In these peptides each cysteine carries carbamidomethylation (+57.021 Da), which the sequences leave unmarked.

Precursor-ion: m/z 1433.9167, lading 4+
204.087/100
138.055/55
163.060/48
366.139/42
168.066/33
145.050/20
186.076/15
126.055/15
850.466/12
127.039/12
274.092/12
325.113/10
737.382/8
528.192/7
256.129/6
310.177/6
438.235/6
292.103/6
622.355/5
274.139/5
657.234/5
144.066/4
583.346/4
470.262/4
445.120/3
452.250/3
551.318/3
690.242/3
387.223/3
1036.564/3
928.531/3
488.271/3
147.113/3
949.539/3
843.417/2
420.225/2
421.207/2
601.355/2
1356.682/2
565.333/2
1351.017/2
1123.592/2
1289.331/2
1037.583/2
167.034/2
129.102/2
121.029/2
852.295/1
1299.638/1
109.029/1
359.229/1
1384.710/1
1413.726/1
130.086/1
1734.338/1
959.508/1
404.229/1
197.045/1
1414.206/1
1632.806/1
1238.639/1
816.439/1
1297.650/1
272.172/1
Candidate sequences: unidentified

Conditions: Origin (species): Homo sapiens. Sample conditions: material: blood plasma; clinical group: intubated premature infant with lung injury. Digestion was done with trypsin. The instrument was Q Exactive, and the fragmentation method was HCD.